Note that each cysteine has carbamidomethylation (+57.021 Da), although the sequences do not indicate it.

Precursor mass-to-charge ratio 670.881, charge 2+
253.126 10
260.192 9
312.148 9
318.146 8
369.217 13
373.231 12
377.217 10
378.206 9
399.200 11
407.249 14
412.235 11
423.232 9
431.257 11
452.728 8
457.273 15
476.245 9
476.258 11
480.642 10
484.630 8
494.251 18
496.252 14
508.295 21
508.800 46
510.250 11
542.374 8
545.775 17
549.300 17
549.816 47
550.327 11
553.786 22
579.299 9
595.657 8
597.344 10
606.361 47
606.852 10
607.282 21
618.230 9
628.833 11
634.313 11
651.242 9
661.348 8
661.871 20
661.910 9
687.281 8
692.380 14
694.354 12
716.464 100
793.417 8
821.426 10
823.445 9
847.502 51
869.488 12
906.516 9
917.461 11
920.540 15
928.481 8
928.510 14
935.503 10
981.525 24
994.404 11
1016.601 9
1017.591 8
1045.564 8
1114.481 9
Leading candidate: no peptide assigned
Precursor neutral mass: 1339.747 Da

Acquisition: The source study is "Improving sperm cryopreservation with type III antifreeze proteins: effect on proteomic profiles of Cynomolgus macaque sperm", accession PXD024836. Sample conditions: organism: Macaca fascicularis; material: sperm. Protease used: trypsin. What were the spectra measured on? timsTOF Pro.